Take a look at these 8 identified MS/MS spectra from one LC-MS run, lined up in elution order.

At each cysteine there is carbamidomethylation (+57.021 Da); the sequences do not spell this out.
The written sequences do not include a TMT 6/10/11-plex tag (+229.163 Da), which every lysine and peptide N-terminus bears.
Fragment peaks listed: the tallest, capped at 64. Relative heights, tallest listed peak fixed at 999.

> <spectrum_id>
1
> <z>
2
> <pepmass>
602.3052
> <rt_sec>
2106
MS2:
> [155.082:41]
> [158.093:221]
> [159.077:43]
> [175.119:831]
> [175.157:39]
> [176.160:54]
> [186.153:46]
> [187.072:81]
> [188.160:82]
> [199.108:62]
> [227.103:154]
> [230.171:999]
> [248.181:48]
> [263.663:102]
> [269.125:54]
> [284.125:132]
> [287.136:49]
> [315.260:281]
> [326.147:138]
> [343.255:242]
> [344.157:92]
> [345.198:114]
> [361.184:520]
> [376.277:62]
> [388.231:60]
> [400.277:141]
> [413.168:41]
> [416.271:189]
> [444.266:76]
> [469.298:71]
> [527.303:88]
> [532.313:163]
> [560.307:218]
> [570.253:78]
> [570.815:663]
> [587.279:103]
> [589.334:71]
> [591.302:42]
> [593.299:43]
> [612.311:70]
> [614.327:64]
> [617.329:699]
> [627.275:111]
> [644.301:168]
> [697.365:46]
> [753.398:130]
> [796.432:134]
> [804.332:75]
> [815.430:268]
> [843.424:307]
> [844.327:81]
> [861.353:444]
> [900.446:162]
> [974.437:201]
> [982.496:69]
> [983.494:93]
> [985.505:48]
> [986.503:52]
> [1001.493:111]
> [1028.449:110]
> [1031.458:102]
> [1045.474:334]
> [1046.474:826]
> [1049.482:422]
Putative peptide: LGCGPEGER
P(correct): 99%
Error: +3.5 ppm | Intensity explained: 59% | Bonds covered: 7 of 8 | Observed mass: 1202.596 Da
Marked peaks: [(155.082, "int GP"), (158.093, "y1-NH3"), (159.077, "int EG-CO"), (175.119, "y1"), (187.072, "int EG"), (199.108, "int PE-CO"), (227.103, "int PE"), (230.171, "cleaved tag"), (284.125, "int GPE"), (287.136, "y2-NH3"), (315.260, "a1"), (343.255, "b1"), (344.157, "y3-NH3"), (361.184, "y3"), (400.277, "b2"), (413.168, "int PEGE"), (532.313, "a3"), (560.307, "b3"), (570.253, "y5-NH3"), (587.279, "y5"), (589.334, "a4"), (593.299, "p-H2O^2+"), (617.329, "b4"), (627.275, "y6-NH3"), (644.301, "y6"), (804.332, "y7"), (815.430, "a6"), (843.424, "b6"), (844.327, "y8-NH3"), (861.353, "y8"), (900.446, "b7")]

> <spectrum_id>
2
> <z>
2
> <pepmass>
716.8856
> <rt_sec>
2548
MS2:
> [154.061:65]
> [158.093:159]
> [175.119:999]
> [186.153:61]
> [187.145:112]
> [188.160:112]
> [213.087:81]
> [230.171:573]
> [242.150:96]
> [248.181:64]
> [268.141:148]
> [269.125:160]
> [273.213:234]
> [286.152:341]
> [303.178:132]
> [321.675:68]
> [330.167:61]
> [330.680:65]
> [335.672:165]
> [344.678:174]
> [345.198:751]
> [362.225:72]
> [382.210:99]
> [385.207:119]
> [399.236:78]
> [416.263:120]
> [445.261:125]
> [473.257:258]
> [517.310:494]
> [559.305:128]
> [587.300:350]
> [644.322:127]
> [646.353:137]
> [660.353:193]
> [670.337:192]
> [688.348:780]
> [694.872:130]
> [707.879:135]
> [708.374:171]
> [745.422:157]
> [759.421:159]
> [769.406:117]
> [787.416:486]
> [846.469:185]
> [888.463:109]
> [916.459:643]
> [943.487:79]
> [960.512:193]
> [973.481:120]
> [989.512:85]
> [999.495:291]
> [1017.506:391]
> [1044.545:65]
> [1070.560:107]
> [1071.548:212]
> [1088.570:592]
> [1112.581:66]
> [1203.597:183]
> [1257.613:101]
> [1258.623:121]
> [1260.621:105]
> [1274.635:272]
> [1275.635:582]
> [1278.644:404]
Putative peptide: DQNTVETLQR
P(correct): 99%
Error: +3.2 ppm | Intensity explained: 72% | Bonds covered: 9 of 9 | Observed mass: 1431.757 Da
Marked peaks: [(158.093, "y1-NH3"), (175.119, "y1"), (230.171, "cleaved tag"), (242.150, "int LQ"), (286.152, "y2-NH3"), (303.178, "y2"), (330.167, "int TVE"), (345.198, "b1"), (399.236, "y3-NH3"), (416.263, "y3"), (445.261, "a2"), (473.257, "b2"), (517.310, "y4"), (559.305, "a3"), (587.300, "b3"), (646.353, "y5"), (660.353, "a4"), (670.337, "b4-H2O"), (688.348, "b4"), (707.879, "p-H2O^2+"), (708.374, "p-NH3^2+"), (745.422, "y6"), (759.421, "a5"), (769.406, "b5-H2O"), (787.416, "b5"), (846.469, "y7"), (888.463, "a6"), (916.459, "b6"), (943.487, "y8-NH3"), (960.512, "y8"), (989.512, "a7"), (999.495, "b7-H2O"), (1017.506, "b7"), (1070.560, "y9-H2O"), (1071.548, "y9-NH3"), (1088.570, "y9"), (1112.581, "b8-H2O")]

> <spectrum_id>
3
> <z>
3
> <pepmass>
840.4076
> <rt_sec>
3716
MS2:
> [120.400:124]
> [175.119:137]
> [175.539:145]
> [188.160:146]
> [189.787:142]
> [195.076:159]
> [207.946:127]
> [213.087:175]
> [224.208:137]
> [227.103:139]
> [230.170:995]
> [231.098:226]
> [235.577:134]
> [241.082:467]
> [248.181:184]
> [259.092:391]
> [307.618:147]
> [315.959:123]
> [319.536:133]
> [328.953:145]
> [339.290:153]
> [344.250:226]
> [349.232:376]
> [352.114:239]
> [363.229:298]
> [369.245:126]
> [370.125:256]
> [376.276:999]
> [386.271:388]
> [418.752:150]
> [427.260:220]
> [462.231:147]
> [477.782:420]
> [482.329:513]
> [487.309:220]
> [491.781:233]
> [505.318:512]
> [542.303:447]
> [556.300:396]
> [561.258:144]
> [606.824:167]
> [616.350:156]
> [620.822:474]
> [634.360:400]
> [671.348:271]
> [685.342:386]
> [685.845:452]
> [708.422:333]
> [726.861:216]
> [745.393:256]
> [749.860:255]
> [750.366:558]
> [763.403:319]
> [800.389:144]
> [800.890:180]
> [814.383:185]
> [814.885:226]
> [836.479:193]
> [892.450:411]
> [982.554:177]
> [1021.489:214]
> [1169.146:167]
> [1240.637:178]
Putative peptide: RLPEQEEEEEEEEEEK
P(correct): 99%
Error: +1.8 ppm | Intensity explained: 62% | Bonds covered: 13 of 15 | Observed mass: 2518.201 Da
Marked peaks: [(227.103, "int PE"), (230.170, "cleaved tag"), (231.098, "int EE-CO"), (241.082, "int EE-H2O"), (259.092, "int EE"), (363.229, "b4^2+"), (376.276, "y1"), (386.271, "b1"), (427.260, "b5^2+"), (482.329, "b2-NH3"), (487.309, "y2-H2O"), (491.781, "b6^2+"), (505.318, "y2"), (556.300, "b7^2+"), (616.350, "y3-H2O"), (620.822, "b8^2+"), (634.360, "y3"), (685.342, "b9^2+"), (685.845, "b9^2+ M+1"), (708.422, "b4-NH3"), (745.393, "y4-H2O"), (749.860, "b10^2+"), (763.403, "y4"), (814.383, "b11^2+"), (814.885, "b11^2+ M+1"), (836.479, "b5-NH3"), (892.450, "y5"), (982.554, "b6"), (1021.489, "y6"), (1240.637, "b8")]

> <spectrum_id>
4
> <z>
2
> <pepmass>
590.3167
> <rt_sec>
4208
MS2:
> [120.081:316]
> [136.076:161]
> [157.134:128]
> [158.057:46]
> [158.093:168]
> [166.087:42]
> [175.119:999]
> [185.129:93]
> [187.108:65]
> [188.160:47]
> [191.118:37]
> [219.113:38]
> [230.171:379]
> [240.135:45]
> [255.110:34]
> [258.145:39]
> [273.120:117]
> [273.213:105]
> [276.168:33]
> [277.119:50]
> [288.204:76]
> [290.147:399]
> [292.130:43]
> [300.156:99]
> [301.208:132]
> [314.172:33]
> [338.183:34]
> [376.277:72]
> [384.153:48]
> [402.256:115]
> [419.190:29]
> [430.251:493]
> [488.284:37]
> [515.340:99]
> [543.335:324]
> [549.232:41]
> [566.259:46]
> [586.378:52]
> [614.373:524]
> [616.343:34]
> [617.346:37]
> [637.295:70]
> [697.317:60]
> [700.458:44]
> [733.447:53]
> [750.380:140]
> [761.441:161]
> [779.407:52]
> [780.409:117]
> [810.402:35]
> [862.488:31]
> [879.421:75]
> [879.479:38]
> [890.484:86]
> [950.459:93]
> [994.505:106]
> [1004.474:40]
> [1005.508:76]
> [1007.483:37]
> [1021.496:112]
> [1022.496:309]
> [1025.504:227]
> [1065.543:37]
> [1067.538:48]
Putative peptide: AEIAFEDR
P(correct): 99%
Error: +4.6 ppm | Intensity explained: 70% | Bonds covered: 7 of 7 | Observed mass: 1178.619 Da
Marked peaks: [(120.081, "immonium F"), (157.134, "int IA-CO"), (158.093, "y1-NH3"), (175.119, "y1"), (185.129, "int IA"), (191.118, "int AF-CO"), (219.113, "int AF"), (230.171, "cleaved tag"), (273.120, "y2-NH3"), (273.213, "a1"), (277.119, "int FE"), (290.147, "y2"), (301.208, "b1"), (314.172, "int EIA"), (402.256, "a2"), (419.190, "y3"), (430.251, "b2"), (515.340, "a3"), (543.335, "b3"), (549.232, "y4-NH3"), (566.259, "y4"), (586.378, "a4"), (614.373, "b4"), (637.295, "y5"), (733.447, "a5"), (750.380, "y6"), (761.441, "b5"), (862.488, "a6"), (879.421, "y7"), (890.484, "b6"), (1005.508, "b7")]

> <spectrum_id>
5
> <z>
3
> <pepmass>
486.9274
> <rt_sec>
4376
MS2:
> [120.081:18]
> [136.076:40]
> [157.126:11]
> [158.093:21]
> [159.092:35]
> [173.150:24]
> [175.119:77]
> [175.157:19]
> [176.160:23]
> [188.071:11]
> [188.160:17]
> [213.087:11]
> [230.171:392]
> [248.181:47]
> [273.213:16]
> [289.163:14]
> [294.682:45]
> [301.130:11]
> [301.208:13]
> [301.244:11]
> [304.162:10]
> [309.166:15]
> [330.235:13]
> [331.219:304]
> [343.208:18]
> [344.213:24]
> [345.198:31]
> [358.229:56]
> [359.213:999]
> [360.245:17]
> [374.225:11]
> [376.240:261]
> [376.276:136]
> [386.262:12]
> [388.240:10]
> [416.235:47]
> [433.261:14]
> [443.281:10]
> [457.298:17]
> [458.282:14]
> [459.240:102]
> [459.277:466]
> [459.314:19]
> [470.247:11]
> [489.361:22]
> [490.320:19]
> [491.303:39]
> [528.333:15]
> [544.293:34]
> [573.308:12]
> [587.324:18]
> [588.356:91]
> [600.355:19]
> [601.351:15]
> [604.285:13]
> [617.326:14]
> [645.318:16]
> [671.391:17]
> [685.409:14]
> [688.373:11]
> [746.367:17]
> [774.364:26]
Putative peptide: NDWEPPDK
P(correct): 90%
Error: +3.2 ppm | Intensity explained: 25% | Bonds covered: 7 of 7 | Observed mass: 1457.760 Da
Marked peaks: [(159.092, "immonium W"), (230.171, "cleaved tag"), (294.682, "y3^2+"), (343.208, "y4^2+"), (344.213, "b1"), (376.276, "y1"), (459.240, "b2"), (491.303, "y2"), (588.356, "y3"), (617.326, "a3"), (645.318, "b3"), (685.409, "y4"), (746.367, "a4"), (774.364, "b4")]

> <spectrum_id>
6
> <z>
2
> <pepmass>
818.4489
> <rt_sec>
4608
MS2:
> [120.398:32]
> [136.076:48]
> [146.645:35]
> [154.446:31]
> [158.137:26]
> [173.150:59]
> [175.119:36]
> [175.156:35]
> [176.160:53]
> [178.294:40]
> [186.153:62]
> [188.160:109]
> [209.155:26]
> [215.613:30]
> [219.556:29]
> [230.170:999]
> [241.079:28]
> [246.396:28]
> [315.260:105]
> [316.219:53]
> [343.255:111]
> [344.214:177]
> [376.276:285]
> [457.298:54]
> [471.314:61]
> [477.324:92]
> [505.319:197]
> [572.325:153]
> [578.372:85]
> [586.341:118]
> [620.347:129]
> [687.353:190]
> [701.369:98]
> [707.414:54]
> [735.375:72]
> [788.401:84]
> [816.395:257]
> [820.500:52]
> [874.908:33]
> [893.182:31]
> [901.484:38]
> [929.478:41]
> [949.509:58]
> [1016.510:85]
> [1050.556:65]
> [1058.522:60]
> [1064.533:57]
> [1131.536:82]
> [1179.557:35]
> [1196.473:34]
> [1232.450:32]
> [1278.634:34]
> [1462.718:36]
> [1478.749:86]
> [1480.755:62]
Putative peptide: LQDDDIETTK
P(correct): 99%
Error: +3.9 ppm | Intensity explained: 50% | Bonds covered: 9 of 9 | Observed mass: 1634.883 Da
Marked peaks: [(230.170, "cleaved tag"), (315.260, "a1"), (343.255, "b1"), (376.276, "y1"), (471.314, "b2"), (477.324, "y2"), (578.372, "y3"), (586.341, "b3"), (701.369, "b4"), (707.414, "y4"), (816.395, "b5"), (820.500, "y5"), (929.478, "b6"), (1050.556, "y7"), (1058.522, "b7")]
Apparently also in the isolation window: NLDDTIDDEK [z=2] - b2 457.298, y2 505.319, b3 572.325, y3 620.347, b4 687.353, y4 735.375, b5 788.401, b6 901.484, y6 949.509, b7 1016.510, y7 1064.533, b8 1131.536, y8 1179.557

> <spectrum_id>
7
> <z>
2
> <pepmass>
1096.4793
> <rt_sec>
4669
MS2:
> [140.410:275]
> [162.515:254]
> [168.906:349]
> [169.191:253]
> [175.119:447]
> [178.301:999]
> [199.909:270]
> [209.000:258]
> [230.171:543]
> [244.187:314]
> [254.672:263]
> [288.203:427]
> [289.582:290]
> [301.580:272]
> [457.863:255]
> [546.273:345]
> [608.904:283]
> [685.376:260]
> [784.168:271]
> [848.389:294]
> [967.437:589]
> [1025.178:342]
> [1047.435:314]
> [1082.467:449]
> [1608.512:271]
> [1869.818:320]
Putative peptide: GSGDTSNFDDYEEEEIR
P(correct): 90%
Error: +2.2 ppm | Intensity explained: 34% | Bonds covered: 6 of 16 | Observed mass: 2190.944 Da
Marked peaks: [(175.119, "y1"), (230.171, "cleaved tag"), (288.203, "y2"), (546.273, "b4"), (848.389, "b7"), (967.437, "y7"), (1082.467, "y8")]

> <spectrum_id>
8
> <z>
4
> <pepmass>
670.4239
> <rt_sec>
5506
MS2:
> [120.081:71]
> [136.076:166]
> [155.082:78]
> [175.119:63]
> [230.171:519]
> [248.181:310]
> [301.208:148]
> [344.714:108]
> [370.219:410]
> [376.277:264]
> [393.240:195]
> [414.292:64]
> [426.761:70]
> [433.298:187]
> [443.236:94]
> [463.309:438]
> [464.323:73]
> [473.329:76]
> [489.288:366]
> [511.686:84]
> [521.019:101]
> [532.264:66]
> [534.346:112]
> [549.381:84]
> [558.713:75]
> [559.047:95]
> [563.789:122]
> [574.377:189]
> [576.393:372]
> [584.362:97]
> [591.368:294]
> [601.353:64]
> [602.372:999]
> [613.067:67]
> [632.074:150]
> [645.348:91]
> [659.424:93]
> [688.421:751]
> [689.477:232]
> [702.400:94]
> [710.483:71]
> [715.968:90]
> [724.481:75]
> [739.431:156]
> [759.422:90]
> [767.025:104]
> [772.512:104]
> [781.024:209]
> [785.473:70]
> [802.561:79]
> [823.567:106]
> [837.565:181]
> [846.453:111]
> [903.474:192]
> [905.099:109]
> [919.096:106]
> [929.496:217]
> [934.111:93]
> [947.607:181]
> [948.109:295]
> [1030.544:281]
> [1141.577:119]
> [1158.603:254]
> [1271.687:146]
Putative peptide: AIGVKPPRGILLYGPPGTGK
P(correct): 99%
Error: +1.8 ppm | Intensity explained: 42% | Bonds covered: 13 of 19 | Observed mass: 2677.666 Da
Marked peaks: [(136.076, "immonium Y"), (230.171, "cleaved tag"), (301.208, "b1"), (344.714, "y5^2+"), (376.277, "y1"), (393.240, "y6^2+"), (414.292, "b2"), (433.298, "y2"), (464.323, "b5^2+"), (521.019, "b11^3+"), (534.346, "y3"), (558.713, "b12^3+"), (559.047, "b12^3+ M+1"), (591.368, "y4"), (613.067, "b13^3+"), (632.074, "b14^3+"), (659.424, "b9-NH3^2+"), (688.421, "y5"), (715.968, "b10-NH3^2+"), (724.481, "b10^2+"), (772.512, "b11-NH3^2+"), (781.024, "b11^2+"), (785.473, "y6"), (837.565, "b12^2+"), (919.096, "b13^2+"), (947.607, "b14^2+"), (948.109, "b14^2+ M+1")]

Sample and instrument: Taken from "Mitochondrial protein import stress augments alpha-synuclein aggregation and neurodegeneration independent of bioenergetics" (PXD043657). The sample material stems from Mus musculus. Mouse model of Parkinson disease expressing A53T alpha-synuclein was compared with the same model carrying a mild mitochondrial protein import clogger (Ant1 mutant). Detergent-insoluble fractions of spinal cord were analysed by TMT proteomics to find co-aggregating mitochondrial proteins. Experimental condition: material: spinal cord, Triton X-100 insoluble fraction; extract: 0.5% Triton X-100 insoluble fraction. Proteins were cut into peptides with trypsin. Spectra were acquired on Orbitrap Fusion Lumos.